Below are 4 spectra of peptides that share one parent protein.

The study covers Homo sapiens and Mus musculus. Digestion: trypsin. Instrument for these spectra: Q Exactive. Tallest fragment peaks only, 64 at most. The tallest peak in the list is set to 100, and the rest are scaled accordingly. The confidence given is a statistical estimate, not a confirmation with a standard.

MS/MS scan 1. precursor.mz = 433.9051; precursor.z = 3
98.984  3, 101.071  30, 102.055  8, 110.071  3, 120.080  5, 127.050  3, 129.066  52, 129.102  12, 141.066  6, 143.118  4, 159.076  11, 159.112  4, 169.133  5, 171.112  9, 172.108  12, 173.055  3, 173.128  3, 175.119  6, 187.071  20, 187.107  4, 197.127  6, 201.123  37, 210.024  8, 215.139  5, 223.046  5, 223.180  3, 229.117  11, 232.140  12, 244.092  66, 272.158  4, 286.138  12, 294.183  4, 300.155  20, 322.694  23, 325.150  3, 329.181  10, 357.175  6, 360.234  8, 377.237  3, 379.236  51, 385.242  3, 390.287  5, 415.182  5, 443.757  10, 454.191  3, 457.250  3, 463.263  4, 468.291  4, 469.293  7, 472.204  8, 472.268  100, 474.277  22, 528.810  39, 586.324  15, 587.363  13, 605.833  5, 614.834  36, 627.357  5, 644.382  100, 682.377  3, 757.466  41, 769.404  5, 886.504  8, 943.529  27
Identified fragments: 175.119 y1 | 232.140 y2 | 360.234 y3 | 474.277 y4 | 587.363 y5 | 294.183 y5(2+) | 644.382 y6 | 322.694 y6(2+) | 757.466 y7 | 379.236 y7(2+) | 886.504 y8 | 443.757 y8(2+) | 943.529 y9 | 472.268 y9(2+) | 528.810 y10(2+) | 586.324 y11(2+) | 614.834 y12(2+) | 129.066 b2 | 244.092 b3 | 357.175 b4 | 172.108 y3-17(2+) | 457.250 y4-17 | 627.357 y6-17 | 463.263 y9-18(2+) | 605.833 y12-18(2+) | 101.071 a2 | 329.181 a4 | 143.118 LG-28 internal | 159.076 GE-28 internal | 171.112 LG internal | 173.055 GD internal | 187.071 GE internal | 201.123 DL-28 internal | 229.117 DL internal | 286.138 GDL internal | 300.155 LGE internal | 415.182 DLGE internal | 102.055 E immonium
Best candidate: AGDLGEIGLNKGR
Assignment confidence: firm, 99%

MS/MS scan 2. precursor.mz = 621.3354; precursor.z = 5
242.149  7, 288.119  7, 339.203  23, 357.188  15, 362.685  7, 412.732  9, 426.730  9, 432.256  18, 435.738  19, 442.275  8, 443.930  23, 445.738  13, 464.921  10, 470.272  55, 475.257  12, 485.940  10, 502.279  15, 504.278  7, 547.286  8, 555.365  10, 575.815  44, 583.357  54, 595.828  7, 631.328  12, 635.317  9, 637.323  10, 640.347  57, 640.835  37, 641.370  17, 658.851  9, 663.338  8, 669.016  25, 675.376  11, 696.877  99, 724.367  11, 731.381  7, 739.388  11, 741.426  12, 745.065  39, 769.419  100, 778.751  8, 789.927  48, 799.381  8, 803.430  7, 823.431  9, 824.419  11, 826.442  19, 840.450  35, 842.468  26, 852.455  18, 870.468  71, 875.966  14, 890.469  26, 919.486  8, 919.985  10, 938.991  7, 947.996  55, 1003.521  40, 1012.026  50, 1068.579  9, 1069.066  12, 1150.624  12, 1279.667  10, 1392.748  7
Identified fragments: 432.256 y3 | 547.286 y4 | 675.376 y5 | 803.430 y6 | 890.469 y7 | 445.738 y7(2+) | 502.279 y8(2+) | 1150.624 y9 | 575.815 y9(2+) | 1279.667 y10 | 1392.748 y11 | 696.877 y11(2+) | 464.921 y11(3+) | 789.927 y13(2+) | 840.450 y14(2+) | 875.966 y15(2+) | 919.486 y16(2+) | 947.996 y17(2+) | 1012.026 y18(2+) | 745.065 y20(3+) | 778.751 y21(3+) | 357.188 b3 | 470.272 b4 | 583.357 b5 | 769.419 b7 | 870.468 b8 | 435.738 b8(2+) | 631.328 y10-18(2+) | 938.991 y17-18(2+) | 1003.521 y18-17(2+) | 852.455 b8-18 | 426.730 b8-18(2+) | 475.257 b9-18(2+) | 595.828 b11-18(2+) | 442.275 a4 | 555.365 a5 | 741.426 a7 | 842.468 a8 | 242.149 IQ internal | 288.119 GET internal | 339.203 PIQ internal | 919.985 y16(2+) M+1
Best candidate: RAELLGETPIQGSATSVLEFLSQKDKER
Assignment confidence: firm, 99%

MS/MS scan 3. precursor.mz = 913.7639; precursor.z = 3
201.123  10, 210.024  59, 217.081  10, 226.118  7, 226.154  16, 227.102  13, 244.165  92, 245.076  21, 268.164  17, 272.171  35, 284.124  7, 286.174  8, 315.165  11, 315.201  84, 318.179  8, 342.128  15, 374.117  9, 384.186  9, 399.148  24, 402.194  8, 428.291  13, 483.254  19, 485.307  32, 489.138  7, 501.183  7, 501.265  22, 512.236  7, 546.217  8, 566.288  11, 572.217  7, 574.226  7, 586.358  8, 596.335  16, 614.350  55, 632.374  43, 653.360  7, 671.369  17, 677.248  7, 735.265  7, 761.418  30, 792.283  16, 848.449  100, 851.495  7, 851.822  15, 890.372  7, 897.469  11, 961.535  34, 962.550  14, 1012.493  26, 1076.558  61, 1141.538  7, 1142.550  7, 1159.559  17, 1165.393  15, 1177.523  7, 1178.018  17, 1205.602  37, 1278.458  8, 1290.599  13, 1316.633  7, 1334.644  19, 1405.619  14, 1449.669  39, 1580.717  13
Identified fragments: 244.165 y2 | 315.201 y3 | 485.307 y5 | 632.374 y6 | 761.418 y7 | 848.449 y8 | 961.535 y9 | 1076.558 y10 | 1205.602 y11 | 1334.644 y12 | 1449.669 y13 | 1580.717 y14 | 315.165 b3 | 402.194 b4 | 501.265 b5 | 614.350 b6 | 671.369 b7 | 897.469 b9 | 1012.493 b10 | 1159.559 b11 | 1290.599 b12 | 1405.619 b13 | 226.154 y2-18 | 1316.633 y12-18 | 384.186 b4-18 | 483.254 b5-18 | 596.335 b6-18 | 653.360 b7-18 | 586.358 a6 | 201.123 LS internal | 217.081 SE internal | 227.102 PE internal | 245.076 ED internal | 268.164 LGP internal | 284.124 GPE internal | 318.179 FGI internal | 342.128 PED internal | 374.117 DEE internal | 399.148 GPED internal | 735.265 PEDFMD internal
Best candidate: ADKSVLGPEDFMDEEDLSEFGIAPK
Assignment confidence: firm, 99%

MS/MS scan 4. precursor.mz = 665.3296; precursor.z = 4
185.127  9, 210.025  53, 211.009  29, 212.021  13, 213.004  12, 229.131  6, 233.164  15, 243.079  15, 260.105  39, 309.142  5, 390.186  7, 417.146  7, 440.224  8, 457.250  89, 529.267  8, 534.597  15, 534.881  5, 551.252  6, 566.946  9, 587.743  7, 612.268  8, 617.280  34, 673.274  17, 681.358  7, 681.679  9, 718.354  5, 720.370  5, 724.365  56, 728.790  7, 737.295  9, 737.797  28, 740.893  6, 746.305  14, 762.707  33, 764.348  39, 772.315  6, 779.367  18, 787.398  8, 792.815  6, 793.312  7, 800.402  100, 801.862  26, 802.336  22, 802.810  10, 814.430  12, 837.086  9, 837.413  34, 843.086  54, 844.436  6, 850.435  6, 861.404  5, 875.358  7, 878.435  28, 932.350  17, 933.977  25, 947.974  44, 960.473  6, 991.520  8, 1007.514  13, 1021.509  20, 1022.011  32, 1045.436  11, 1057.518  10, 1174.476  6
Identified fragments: 457.250 y4 | 229.131 y4(2+) | 617.280 y5 | 309.142 y5(2+) | 764.348 y6 | 960.473 y8 | 1057.518 y9 | 529.267 y9(2+) | 740.893 y13(2+) | 814.430 y14(2+) | 724.365 y18(3+) | 762.707 y19(3+) | 800.402 y20(3+) | 843.086 y21(3+) | 260.105 b2 | 534.597 b13(3+) | 566.946 b14(3+) | 947.974 b16(2+) | 1021.509 b17(2+) | 440.224 y4-17 | 243.079 b2-17 | 1022.011 b17(2+) M+1
Best candidate: MQIDEREEFGPRLPPVFC(+57.02)PNAR
Assignment confidence: firm, 99%

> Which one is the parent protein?
G patch domain-containing protein 1 (GPATCH1, Q9BRR8, Homo sapiens).

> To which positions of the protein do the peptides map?
ADKSVLGPEDFMDEEDLSEFGIAPK (84-108), AGDLGEIGLNKGR (265-277), RAELLGETPIQGSATSVLEFLSQKDKER (418-445), MQIDEREEFGPRLPPVFCPNAR (822-843).

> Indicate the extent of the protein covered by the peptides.
9% of the protein: 88 of 931 residues.